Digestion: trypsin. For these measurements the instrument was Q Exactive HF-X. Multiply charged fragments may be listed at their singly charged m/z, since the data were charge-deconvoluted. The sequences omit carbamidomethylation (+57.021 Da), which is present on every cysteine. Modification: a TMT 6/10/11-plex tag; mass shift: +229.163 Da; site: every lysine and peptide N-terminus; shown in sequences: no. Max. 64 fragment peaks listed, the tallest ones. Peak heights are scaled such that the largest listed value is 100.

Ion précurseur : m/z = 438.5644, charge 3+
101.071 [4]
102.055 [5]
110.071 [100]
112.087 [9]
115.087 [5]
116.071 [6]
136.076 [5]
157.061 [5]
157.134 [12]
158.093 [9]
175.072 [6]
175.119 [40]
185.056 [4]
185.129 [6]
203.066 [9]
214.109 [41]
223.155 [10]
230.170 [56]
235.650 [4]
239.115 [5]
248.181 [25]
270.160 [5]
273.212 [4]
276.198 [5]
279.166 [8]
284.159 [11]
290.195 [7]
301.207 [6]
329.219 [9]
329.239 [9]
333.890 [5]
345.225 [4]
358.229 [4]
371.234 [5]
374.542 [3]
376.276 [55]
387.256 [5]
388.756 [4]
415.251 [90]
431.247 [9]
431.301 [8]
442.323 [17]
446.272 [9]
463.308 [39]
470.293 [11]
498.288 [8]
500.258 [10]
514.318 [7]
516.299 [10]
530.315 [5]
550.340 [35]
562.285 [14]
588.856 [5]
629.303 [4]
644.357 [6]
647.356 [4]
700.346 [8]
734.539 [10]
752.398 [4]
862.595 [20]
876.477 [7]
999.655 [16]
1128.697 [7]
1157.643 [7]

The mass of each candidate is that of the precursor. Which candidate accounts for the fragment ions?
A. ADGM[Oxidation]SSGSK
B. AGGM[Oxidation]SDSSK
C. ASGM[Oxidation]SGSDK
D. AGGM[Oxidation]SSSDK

B, peptide AGGM[Oxidation]SDSSK.

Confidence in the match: almost certain, 99%
Peak assignments: 376.276 y1 | 463.308 y2 | 550.340 y3 | 752.398 y5 | 301.207 b1 | 358.229 b2 | 415.251 b3 | 562.285 b4 | 223.155 y2-H2O²⁺ | 647.356 y4-H2O | 498.288 b4-CH4SO | 700.346 b6-CH4SO | 273.212 a1 | 387.256 a3 | 230.170 whole tag